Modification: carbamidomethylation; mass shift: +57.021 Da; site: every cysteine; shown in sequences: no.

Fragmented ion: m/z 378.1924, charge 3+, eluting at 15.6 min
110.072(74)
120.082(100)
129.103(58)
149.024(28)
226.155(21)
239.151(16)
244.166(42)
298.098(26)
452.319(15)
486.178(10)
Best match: HCSTFQKPK (90%)
Theoretical neutral mass: 1131.5495 Da; Backbone bonds with an ion: 3 of 8; Measured neutral mass: 1131.555 Da; Residues whose order the peaks leave open: H1-C2, S3-T4, F5-K7, P8-K9
Ion assignments:
m/z 244.166: y2
m/z 298.098: b2
m/z 486.178: b4
m/z 129.103: y1-H2O
m/z 226.155: y2-H2O
m/z 110.072: H immonium
m/z 120.082: F immonium

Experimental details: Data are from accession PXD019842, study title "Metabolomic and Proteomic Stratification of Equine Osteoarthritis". The sample originates from Equus caballus. The sample: material: synovial fluid; extract: native (no depletion). Digested with trypsin. Source instrument: Q Exactive.